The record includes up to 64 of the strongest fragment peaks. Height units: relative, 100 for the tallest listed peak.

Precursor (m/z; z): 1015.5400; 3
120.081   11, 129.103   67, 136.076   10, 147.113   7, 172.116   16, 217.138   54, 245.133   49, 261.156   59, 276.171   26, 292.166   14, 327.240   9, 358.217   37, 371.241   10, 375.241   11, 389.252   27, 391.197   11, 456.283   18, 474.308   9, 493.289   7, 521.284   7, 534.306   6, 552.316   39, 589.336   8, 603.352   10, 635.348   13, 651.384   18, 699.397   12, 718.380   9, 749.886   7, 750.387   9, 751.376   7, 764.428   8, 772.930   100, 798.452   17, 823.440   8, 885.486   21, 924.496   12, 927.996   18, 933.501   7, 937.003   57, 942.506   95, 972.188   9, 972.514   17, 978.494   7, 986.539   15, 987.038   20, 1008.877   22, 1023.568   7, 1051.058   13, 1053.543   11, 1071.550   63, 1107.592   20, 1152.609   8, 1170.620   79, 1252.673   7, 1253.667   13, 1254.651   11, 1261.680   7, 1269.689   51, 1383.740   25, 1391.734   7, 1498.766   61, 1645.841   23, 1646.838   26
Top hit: MLLYTEVTRYLDFKVTEGSFVYKGGK (high, 90%)
Mods: none; Formula: C142H218N32O40S; Calculated monoisotopic mass: 3043.5729 Da; Error: +8.3 ppm; Explained intensity: 66%; Bonds covered: 18 of 25; Protein: Rab GDP dissociation inhibitor beta (GDI2, P50395); Neutral mass: 3043.598 Da
Fragment ions:
m/z 120.081: imm(F)
m/z 129.103: y1-H2O
m/z 136.076: imm(Y)
m/z 147.113: y1
m/z 217.138: a2
m/z 245.133: b2
m/z 261.156: y3
m/z 276.171: FK internal
m/z 292.166: YK internal
m/z 358.217: b3
m/z 371.241: y4-H2O
m/z 375.241: FKV internal
m/z 389.252: y4
m/z 391.197: DFK internal
m/z 493.289: a4
m/z 521.284: b4
m/z 534.306: TRYL internal
m/z 552.316: y5
m/z 651.384: y6
m/z 749.886: b12²⁺
m/z 750.387: b12²⁺ iso1
m/z 751.376: b6
m/z 798.452: y7
m/z 885.486: y8
m/z 924.496: y9-H2O
m/z 927.996: b15-H2O²⁺
m/z 937.003: b15²⁺
m/z 942.506: y9
m/z 1053.543: y10-H2O
m/z 1071.550: y10
m/z 1107.592: b9
m/z 1253.667: y12-H2O
m/z 1254.651: y12-NH3
m/z 1383.740: b11
m/z 1391.734: y24-H2O²⁺
m/z 1498.766: b12
m/z 1645.841: b13
m/z 1646.838: b13 iso1

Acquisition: The sample comes from Homo sapiens. Digestion was done with trypsin. Fragmentation was done with HCD.